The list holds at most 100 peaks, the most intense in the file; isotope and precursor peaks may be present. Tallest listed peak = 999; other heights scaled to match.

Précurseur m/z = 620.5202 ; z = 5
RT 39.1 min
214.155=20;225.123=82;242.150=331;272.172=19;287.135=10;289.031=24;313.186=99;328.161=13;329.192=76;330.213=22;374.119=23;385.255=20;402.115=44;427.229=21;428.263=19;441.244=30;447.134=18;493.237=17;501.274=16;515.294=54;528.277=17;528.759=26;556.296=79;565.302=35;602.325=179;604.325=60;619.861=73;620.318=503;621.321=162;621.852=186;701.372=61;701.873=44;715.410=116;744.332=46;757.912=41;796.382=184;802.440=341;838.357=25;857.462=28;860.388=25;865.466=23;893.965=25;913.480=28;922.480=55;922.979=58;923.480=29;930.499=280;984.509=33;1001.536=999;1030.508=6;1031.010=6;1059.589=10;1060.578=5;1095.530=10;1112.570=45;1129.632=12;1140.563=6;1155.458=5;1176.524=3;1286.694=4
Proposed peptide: RKPDLENVSSEGGGGTLDNLDKSSEKPLR
Estimated probability: 0.90
Modified residues: none
Elemental formula: C128H216N40O49
Explained intensity: 11%
Bond coverage: 10 of 28
Source protein: Telomere-associated protein RIF1 (Rif1, Q6PR54)
Location: 1489-1517
Taxon: Mus musculus
Measured neutral mass: 3097.565 Da
Assignments: y5-NH3++ at 313.186 | y3+ at 385.255 | b7++ at 427.229 | y12++ at 701.372 | y12++ iso1 at 701.873 | y13++ at 757.912 | y16++ at 865.466 | y17++ at 893.965 | y18-H2O++ at 913.480 | y18++ at 922.480 | y18++ iso1 at 922.979 | y18++ iso2 at 923.480 | y20++ at 1030.508 | y20++ iso1 at 1031.010 | y9+ at 1059.589 | y11+ at 1286.694

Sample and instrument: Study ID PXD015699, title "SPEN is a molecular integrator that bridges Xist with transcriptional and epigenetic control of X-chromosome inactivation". Sample species: Mus musculus. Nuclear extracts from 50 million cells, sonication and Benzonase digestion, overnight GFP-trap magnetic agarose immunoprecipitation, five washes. Experimental condition: material: nuclear extract; extract: GFP-trap immunoprecipitate. Proteolysis was carried out with trypsin. MS instrument: Q Exactive HF-X | fragmentation: HCD.